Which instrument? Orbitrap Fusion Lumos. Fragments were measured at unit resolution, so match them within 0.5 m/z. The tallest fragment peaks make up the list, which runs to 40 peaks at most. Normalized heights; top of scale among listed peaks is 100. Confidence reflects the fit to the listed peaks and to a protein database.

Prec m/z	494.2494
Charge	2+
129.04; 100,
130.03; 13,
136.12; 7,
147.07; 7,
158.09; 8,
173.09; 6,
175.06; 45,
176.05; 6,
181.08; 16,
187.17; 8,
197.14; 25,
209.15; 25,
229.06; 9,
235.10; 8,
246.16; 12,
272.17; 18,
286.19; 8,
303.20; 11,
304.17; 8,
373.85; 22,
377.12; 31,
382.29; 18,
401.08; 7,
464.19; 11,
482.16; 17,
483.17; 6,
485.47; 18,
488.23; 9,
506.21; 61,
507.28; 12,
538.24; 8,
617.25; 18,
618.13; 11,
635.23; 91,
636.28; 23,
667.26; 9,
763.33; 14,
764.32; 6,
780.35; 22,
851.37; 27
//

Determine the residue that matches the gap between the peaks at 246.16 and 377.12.
The step is 130.96; methionine (M) has residue mass 131.04 and matches it.

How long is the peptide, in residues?
It contains 8 residues.

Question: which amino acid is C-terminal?
Arginine, written R.

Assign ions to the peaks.
y1 (175.06), y2 (246.16), y3 (377.12), y4 (506.21), y5 (635.23), y6 (763.33), y6(2+) (382.29), b4 (482.16), y1-NH3 (158.09), y2-NH3 (229.06), y4-H2O (488.23), y5-H2O (617.25), b4-H2O (464.19), a2 (197.14), prec-H2O(2+) (485.47), b4 M+1 (483.17), y4 M+1 (507.28), y5 M+1 (636.28), y6 M+1 (764.32)

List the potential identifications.
1) [Ammonia-loss]-QLKEEMAR (0.99)

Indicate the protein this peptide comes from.
Peripherin (Prph, P21807), residues 364 to 371.